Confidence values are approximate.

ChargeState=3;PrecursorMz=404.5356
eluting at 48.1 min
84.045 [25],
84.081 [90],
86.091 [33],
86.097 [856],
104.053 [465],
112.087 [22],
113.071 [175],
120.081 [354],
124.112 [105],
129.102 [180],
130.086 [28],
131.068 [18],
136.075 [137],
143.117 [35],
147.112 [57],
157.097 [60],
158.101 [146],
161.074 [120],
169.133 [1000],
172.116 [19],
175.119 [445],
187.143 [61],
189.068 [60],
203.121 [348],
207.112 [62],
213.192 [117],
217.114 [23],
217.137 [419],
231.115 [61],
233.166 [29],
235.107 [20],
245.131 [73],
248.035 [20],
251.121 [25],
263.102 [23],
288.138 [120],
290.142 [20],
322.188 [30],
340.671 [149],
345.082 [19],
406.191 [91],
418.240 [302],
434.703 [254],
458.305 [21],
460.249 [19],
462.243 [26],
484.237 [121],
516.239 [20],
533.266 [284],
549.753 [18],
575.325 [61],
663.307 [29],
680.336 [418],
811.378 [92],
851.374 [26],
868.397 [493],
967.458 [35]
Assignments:
175.119 → y1 +R
290.142 → y2 +D
418.240 → y3 +K
533.266 → y4 +D
680.336 → y5 +F
340.671 → y5++
811.378 → y6 +M
406.191 → y6++
868.397 → y7 +G
434.703 → y7++
967.458 → y8 +V
484.237 → y8++
549.753 → y9++ +M
245.131 → b2 +LM
516.239 → y4-NH3
663.307 → y5-NH3
851.374 → y7-NH3
217.137 → a2
129.102 → internal-VG-CO
157.097 → internal-VG
161.074 → internal-GM-CO
189.068 → internal-GM
203.121 → internal-MV-CO
231.115 → internal-MV
235.107 → internal-FD-CO
263.102 → internal-FD
288.138 → internal-MVG
84.081 → imm(K-NH3)
86.097 → imm(L/I)
104.053 → imm(M)
112.087 → imm(R-NH3)
120.081 → imm(F)
Best match: LMVGMFDKDR - confident, 99%
Mods: none
Molecular formula: C52H86N14O15S2
Theoretical neutral mass: 1210.5839 Da
Matched intensity: 73%
Cleavages seen: 9 of 9
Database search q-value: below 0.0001
Precursor neutral mass: 1210.585 Da

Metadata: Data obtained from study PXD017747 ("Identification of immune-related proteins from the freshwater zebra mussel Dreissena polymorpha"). Sample origin: Dreissena polymorpha. The protein sample was treated with trypsin for digestion. Recorded on Q Exactive HF.